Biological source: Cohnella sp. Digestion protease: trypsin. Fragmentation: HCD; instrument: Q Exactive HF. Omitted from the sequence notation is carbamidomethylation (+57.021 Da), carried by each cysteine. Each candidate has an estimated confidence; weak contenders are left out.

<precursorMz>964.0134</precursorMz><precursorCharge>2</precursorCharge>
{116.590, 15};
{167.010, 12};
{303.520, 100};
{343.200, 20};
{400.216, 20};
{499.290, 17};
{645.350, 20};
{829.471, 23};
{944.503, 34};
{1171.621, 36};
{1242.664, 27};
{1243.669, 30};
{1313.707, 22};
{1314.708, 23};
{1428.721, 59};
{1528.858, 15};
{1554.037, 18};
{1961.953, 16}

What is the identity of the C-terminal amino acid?
R, arginine.

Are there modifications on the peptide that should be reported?
None.

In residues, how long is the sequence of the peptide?
19 residues.

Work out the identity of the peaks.
y5 at 645.350; y7 +AI at 829.471; y8 +D at 944.503; y10 +NL at 1171.621; y11 +A at 1242.664; y12 +A at 1313.707; y13 +D at 1428.721; b4 at 343.200; b5 +G at 400.216; b6 +V at 499.290; y11 iso1 at 1243.669; y12 iso1 at 1314.708

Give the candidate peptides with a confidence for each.
1. AGITGVDAANLDAILDELR	0.99

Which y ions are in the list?
y5, y7, y8, y10, y11, y12 and y13.

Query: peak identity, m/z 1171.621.
The ion y10 gives the peak at m/z 1171.621; it corresponds to the last 10 residues (NLDAILDELR), charge 1+.